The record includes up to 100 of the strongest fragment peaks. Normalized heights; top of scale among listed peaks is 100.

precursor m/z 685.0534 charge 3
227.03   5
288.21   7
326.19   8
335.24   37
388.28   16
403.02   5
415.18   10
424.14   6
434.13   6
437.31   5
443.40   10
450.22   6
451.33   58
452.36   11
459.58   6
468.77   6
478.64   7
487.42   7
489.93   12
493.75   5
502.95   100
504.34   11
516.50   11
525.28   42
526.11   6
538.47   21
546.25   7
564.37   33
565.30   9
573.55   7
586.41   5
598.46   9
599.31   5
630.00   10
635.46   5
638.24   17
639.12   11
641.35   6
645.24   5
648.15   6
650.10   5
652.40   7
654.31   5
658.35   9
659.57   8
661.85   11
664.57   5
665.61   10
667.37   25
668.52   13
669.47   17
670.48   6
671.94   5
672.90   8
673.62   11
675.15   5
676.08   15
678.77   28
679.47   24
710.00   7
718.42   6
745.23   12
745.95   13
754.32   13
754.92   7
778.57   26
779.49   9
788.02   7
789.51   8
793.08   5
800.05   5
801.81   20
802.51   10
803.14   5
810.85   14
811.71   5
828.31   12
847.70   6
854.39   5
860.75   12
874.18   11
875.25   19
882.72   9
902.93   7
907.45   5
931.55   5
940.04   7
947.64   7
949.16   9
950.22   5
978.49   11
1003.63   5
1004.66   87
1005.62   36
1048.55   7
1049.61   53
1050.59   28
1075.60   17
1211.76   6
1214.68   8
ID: MEGDLK[TMTpro]APEVDIK[TMTpro] (99%)
Theoretical neutral mass: 2052.1422 Da; Matched intensity: 48%; Bond coverage: 8 of 12; Observed mass: 2052.138 Da; Order not fixed by the main ion series: M1-E2, G3-L5, P8-E9
Annotation:
y1	451.33
y2	564.37
y3	679.47
y4	778.57
y6	1004.66
y6^2	502.95
y7	1075.60
y7^2	538.47
y11^3	598.46
b5	546.25
b6	978.49
b6^2	489.93
b7	1049.61
b7^2	525.28
b9^2	638.24
b4-18	415.18
b7-18^2	516.50
y1 13C	452.36
y2 13C	565.30
y4 13C	779.49
y6 13C	1005.62
b7 13C	1050.59

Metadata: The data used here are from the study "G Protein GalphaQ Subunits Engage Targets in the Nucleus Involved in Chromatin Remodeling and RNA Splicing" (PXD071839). Material from Homo sapiens was analysed. Recorded for this sample: strain: HEK293A; material: cells; extract: streptavidin pulldown of biotinylated proteins; multiplexed conditions: Galphaq(Q209L)-TurboID, Galphaq(wild type)-TurboID, TurboID-CaaX control. Proteolysis was carried out with trypsin. Tandem mass spectra were obtained on Orbitrap Fusion by means of CID fragmentation. Fragment m/z values are accurate only to about 0.5.